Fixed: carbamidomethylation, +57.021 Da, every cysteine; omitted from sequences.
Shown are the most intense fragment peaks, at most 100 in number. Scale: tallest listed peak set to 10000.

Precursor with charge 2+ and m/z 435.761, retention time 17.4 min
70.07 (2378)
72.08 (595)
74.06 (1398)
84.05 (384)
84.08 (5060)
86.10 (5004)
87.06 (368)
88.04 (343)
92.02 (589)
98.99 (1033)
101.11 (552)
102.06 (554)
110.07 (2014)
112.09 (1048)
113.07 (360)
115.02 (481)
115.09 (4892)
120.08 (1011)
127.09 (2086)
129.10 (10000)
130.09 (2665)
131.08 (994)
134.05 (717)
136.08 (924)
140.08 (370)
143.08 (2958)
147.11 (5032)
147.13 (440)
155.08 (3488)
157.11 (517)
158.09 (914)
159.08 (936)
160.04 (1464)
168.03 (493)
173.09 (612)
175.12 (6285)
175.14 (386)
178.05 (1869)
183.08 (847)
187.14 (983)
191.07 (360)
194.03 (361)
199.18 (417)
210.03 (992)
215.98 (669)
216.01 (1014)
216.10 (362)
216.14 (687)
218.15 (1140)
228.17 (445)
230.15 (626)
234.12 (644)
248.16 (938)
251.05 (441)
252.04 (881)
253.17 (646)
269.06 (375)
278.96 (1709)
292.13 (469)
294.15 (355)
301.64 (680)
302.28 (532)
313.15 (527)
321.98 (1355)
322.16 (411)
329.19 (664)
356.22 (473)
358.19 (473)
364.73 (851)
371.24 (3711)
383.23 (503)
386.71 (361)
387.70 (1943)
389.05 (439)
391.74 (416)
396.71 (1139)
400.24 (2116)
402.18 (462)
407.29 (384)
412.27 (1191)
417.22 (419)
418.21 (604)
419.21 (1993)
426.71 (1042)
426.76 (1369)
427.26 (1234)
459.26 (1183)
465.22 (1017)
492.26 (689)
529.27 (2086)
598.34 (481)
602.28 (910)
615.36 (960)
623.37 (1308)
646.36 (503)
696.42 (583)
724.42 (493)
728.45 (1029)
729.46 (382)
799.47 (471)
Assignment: AAIRPNTK (almost certain, 99%)
Calculated mass: 869.5083 Da
Explained intensity: 47%
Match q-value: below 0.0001
Peak annotations: immonium P (70.07) | immonium T (74.06) | immonium K-NH3 (84.08) | immonium L/I (86.10) | immonium N (87.06) | immonium K (101.11) | immonium R-NH3 (112.09) | a2 (115.09) | y1-H2O (129.10) | y1-NH3 (130.09) | b2 (143.08) | y1 (147.11) | a3 (228.17) | y2-H2O (230.15) | y2 (248.16) | internal PNT (313.15) | y6-NH3++ (356.22) | y6++ (364.73) | y7-NH3++ (391.74) | y7++ (400.24) | b4 (412.27) | parent-H2O++ (426.76) | parent-NH3++ (427.26) | y4 (459.26) | y5-NH3 (598.34) | y5 (615.36) | b6 (623.37) | a7 (696.42) | b7 (724.42) | y6 (728.45) | y7 (799.47)

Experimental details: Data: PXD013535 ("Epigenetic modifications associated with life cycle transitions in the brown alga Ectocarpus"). The sample analysed here came from Ectocarpus siliculosus. Histones acid-extracted from isolated nuclei, TCA-precipitated, separated on 14% SDS-PAGE; bands excised and digested with trypsin/LysC (or chymotrypsin, ArgC, elastase); nanoLC-MS/MS on Q Exactive HF-X or TripleTOF 6600, Mascot search. Conditions of this sample: strain: Ec32; material: histones from isolated nuclei; extract: acid-extracted histones, SDS-PAGE gel band, protease digest. Peptides were produced with trypsin as the protease. Fragmentation by HCD; spectra measured on Q Exactive HF-X.